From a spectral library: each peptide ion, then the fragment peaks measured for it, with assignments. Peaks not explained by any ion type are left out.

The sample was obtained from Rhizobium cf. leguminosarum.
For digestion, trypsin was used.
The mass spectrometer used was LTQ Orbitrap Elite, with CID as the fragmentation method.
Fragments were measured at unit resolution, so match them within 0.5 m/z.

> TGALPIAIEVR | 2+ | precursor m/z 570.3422
  [229.9]=15 (b3)
  [315.0]=11 (a4)
  [343.0]=18 (b4)
  [386.1]=2 (y3-NH3)
  [399.2]=7 (y7^2)
  [403.1]=5 (y3)
  [455.7]=7 (y8^2)
  [516.2]=2 (y4)
  [553.2]=4 (b6)
  [561.2]=5 (prec-H2O^2)
  [587.2]=4 (y5)
  [700.4]=2 (y6)
  [737.4]=4 (b8)
  [797.4]=100 (y7)
  [798.5]=5 (y7+i)
  [910.5]=3 (y8)
Confidence: very strong, 99%

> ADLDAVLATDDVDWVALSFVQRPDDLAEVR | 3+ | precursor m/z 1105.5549
  [698.2]=8 (b7)
  [769.3]=6 (b8)
  [852.4]=6 (b9-H2O)
  [858.4]=8 (y15^2)
  [870.3]=5 (b9)
  [1058.5]=10 (y18^2)
  [1070.4]=4 (y9)
  [1166.0]=18 (y20^2)
  [1223.5]=55 (y21^2)
  [1273.5]=71 (y22^2)
  [1300.1]=24 (y23-H2O^2)
  [1309.5]=100 (y23^2)
  [1357.1]=22 (y24-NH3^2 or y24-H2O^2)
  [1366.1]=84 (y24^2)
  [1415.6]=21 (y25^2)
  [1508.7]=8 (y27^2)
Confidence: very strong, 99%

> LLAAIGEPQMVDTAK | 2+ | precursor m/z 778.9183
  [298.0]=6 (b3)
  [341.0]=8 (a4)
  [369.0]=20 (b4)
  [434.0]=9 (y4)
  [482.2]=17 (b5)
  [483.1]=3 (b5+i)
  [539.1]=6 (b6)
  [594.7]=3 (y11^2)
  [646.3]=9 (y6-H2O)
  [650.2]=3 (b7-H2O)
  [664.3]=4 (y6)
  [665.6]=13 (y13^2)
  [668.3]=18 (b7)
  [669.3]=3 (b7+i)
  [769.9]=8 (prec-H2O^2)
  [889.3]=62 (y8)
  [890.3]=14 (y8+i)
  [1018.3]=15 (y9)
  [1019.2]=4 (y9+i)
  [1057.3]=4 (y10-H2O)
  [1075.4]=100 (y10)
  [1076.3]=30 (y10+i)
  [1123.4]=6 (b11)
  [1188.4]=18 (y11)
  [1189.4]=6 (y11+i)
  [1259.5]=4 (y12)
  [1330.5]=4 (y13)
Confidence: very strong, 99%

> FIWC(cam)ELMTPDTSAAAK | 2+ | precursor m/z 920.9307
  [589.1]=7 (b4-H2O)
  [736.2]=9 (b5)
  [760.3]=100 (y8)
  [761.2]=24 (y8+i)
  [790.6]=31 (y14^2)
  [821.3]=7 (a6)
  [831.3]=6 (b6-H2O)
  [832.3]=9 (b6-NH3)
  [849.2]=27 (b6)
  [850.4]=9 (b6+i)
  [861.3]=71 (y9)
  [862.3]=19 (y9+i)
  [952.3]=9 (a7)
  [974.3]=18 (y10-H2O)
  [980.3]=27 (b7)
  [992.4]=51 (y10)
  [993.3]=15 (y10+i)
  [1063.3]=20 (b8-H2O)
  [1064.1]=6 (b8-H2O+i)
  [1081.4]=38 (b8)
  [1105.5]=20 (y11)
  [1106.4]=10 (y11+i)
  [1234.5]=10 (y12)
  [1235.5]=6 (y12+i)
  [1394.5]=13 (y13 or b11)
  [1623.5]=6 (b14)
Confidence: very strong, 99%